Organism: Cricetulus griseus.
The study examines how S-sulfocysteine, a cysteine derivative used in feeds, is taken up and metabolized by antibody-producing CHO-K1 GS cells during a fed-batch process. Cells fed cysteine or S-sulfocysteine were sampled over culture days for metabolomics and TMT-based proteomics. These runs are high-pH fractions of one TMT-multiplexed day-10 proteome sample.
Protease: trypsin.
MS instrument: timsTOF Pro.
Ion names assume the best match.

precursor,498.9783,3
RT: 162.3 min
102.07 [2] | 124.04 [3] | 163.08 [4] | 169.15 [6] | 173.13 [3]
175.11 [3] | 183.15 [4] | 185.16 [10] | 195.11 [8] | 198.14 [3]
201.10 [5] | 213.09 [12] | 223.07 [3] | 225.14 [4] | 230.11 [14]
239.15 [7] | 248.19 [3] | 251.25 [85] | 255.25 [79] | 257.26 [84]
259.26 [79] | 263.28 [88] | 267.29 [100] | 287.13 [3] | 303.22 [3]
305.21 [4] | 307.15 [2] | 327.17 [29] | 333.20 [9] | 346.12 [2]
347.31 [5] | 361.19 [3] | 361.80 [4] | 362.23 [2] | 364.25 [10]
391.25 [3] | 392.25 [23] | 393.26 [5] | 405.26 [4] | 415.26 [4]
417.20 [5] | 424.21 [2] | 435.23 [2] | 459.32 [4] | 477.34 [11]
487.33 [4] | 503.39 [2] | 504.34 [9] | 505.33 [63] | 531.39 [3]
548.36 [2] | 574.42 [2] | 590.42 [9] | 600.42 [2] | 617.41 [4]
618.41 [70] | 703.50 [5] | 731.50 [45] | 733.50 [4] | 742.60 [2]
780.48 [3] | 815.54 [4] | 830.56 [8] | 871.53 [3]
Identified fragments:
m/z 230.11: y2 +PN
m/z 327.17: y3 +P
m/z 424.21: y4 +P
m/z 392.25: b1 +(+304.21)-S
m/z 505.33: b2 +L
m/z 618.41: b3 +L
m/z 731.50: b4 +L
m/z 830.56: b5 +V
m/z 213.09: y2-NH3
m/z 364.25: a1
m/z 477.34: a2
m/z 590.42: a3
m/z 703.50: a4
m/z 305.21: whole tag
ID: (+304.21)-SLLLVLQPPPN
Confidence: 99%
Theoretical neutral mass: 1493.9142 Da | Precursor mass error: -0.8 ppm | Explained intensity: 31% | Bonds covered: 8 of 10 | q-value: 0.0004 | Neutral mass: 1493.913 Da | Order taken from the database: L6-Q7, P10-N11